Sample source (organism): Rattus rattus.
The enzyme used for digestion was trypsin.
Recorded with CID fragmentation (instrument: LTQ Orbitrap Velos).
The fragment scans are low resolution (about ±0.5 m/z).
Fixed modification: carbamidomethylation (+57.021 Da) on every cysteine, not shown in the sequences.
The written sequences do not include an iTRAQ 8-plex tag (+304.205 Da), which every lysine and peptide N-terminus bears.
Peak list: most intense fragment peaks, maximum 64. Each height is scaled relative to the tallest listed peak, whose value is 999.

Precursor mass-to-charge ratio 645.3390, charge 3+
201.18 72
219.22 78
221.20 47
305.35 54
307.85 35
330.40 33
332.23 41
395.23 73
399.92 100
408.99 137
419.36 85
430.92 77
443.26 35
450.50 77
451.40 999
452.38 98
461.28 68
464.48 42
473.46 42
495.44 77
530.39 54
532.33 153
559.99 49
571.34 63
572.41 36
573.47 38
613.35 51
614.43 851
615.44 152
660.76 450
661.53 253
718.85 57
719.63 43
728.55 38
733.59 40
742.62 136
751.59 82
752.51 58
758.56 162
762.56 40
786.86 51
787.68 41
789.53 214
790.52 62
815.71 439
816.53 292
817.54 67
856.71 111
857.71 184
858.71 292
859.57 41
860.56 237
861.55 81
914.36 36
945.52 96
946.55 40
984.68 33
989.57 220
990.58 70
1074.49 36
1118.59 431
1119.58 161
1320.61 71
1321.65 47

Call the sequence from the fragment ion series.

With m/z 645.3390 and charge 3+, the precursor has a neutral mass of 1932.995 Da.

y series, reading in from the C-terminus, initial value water plus a proton (19.018):
y1 451.40: +432.38 = K(+304.21)
y2 614.43: +163.03 = Y
y 816.53: +202.10 = a gap (could be A + M, or D + S, or T + T, in either order)
y 945.52: +128.99 = E
y 1074.49: +128.97 = E
End of the y ladder to MH+: 859.51 = residues left unassigned

b series, reading in from the N-terminus, initial value a proton (1.007):
b1 419.36: +418.35 = N with the terminal +304.21
b2 532.33: +112.97 = L/I
b4 789.53: +257.20 = a gap (could be A + W, or C(+57.02) + P, or E + Q, or R + T, in either order)
b5 860.56: +71.03 = A
b6 989.57: +129.01 = E
b7 1118.59: +129.02 = E
b 1320.61: +202.02 = a gap (could be A + M, or D + S, or T + T, in either order)
From the last b ion up to MH+ less water: 595.38 = a gap (could be K(+304.21) + Y, in either order)

So far the sequence reads NL[257.20]AEE[202.02]YK, with masses in place of the unread parts. I and L are not distinguished.

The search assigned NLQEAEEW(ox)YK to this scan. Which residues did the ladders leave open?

257.20: QE, 257.101 by calculation
202.02: W(ox), 202.074 by calculation
Total: 1933.004 Da calculated, 1932.995 Da from the precursor.

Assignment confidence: probable
Identified fragments: {"451.40": "y1 +K", "614.43": "y2 +Y", "307.85": "y2++", "816.53": "y3 +W(ox)", "408.99": "y3++", "945.52": "y4 +E", "473.46": "y4++", "1074.49": "y5 +E", "573.47": "y6++ +A", "758.56": "y9++ +LQE", "419.36": "b1 +N", "532.33": "b2 +L", "789.53": "b4 +QE", "860.56": "b5 +A", "430.92": "b5++", "989.57": "b6 +E", "495.44": "b6++", "1118.59": "b7 +E", "559.99": "b7++", "1320.61": "b8 +W(ox)", "660.76": "b8++", "742.62": "b9++ +Y", "733.59": "b9-H2O++", "452.38": "y1 13C", "615.44": "y2 13C", "790.52": "b4 13C", "817.54": "y3 13C", "861.55": "b5 13C", "946.55": "y4 13C", "990.58": "b6 13C", "1119.58": "b7 13C", "1321.65": "b8 13C"}